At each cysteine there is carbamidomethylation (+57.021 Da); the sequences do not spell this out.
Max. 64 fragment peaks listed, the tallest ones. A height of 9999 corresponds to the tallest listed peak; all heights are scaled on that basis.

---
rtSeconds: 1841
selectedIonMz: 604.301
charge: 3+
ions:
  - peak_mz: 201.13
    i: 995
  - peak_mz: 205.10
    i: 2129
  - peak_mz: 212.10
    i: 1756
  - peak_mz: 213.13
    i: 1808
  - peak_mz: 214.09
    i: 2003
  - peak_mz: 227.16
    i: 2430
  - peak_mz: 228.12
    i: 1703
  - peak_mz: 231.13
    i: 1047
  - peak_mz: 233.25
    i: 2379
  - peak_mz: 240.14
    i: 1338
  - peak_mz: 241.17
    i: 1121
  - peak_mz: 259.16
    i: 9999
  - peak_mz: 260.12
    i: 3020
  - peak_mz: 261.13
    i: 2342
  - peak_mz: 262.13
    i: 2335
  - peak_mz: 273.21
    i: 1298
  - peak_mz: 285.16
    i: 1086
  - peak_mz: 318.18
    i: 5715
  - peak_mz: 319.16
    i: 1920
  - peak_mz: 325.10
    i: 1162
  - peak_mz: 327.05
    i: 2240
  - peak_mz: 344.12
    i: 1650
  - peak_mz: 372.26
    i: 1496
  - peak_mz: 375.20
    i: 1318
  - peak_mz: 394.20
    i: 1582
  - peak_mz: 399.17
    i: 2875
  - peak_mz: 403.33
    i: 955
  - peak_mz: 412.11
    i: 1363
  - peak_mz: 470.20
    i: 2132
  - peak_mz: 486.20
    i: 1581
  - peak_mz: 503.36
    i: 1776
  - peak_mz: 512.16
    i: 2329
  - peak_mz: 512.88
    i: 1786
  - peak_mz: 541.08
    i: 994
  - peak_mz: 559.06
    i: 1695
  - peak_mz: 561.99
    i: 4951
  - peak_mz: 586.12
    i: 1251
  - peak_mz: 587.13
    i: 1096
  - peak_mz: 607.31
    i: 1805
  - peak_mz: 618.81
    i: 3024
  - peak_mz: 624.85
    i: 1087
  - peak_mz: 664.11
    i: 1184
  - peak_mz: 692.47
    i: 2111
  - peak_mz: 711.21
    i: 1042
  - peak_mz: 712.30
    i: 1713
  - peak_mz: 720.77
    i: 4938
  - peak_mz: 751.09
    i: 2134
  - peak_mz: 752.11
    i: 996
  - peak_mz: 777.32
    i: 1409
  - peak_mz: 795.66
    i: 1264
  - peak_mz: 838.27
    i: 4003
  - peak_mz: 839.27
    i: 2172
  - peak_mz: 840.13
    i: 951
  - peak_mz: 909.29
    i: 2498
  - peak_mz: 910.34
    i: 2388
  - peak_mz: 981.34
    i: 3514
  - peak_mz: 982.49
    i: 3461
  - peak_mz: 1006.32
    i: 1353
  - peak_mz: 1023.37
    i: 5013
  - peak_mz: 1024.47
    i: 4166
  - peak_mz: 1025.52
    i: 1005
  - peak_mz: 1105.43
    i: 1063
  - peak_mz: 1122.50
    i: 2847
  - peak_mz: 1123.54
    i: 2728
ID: SGNLGFIVNASSGHAHDK
Reliability: 0.99
Formula: C77H119N25O26
Calculated mass: 1809.8758 Da
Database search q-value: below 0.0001
From protein: Uncharacterized protein YdhF (ydhF, O05497)
Residues: 180-197
Organism: Bacillus subtilis
Observed mass: 1809.881 Da
Residues whose order the peaks leave open: S1-N3, G5-I7, H16-K18
Peaks accounted for:
  231.13 a3
  259.16 b3
  372.26 b4
  399.17 y3
  412.11 b5-17
  470.20 y4
  512.16 y10(2+)
  561.99 y11(2+)
  607.31 y5
  664.11 y6
  720.77 y14(2+)
  777.32 y15(2+)
  838.27 y8
  839.27 y8 13C
  909.29 y9
  1023.37 y10
  1024.47 y10 13C
  1122.50 y11

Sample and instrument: Source organism: Bacillus subtilis subsp. subtilis NCIB 3610 = ATCC 6051 = DSM 10. Proteolysis: trypsin. The experiment used HCD for fragmentation. Fragment m/z values are accurate only to about 0.5.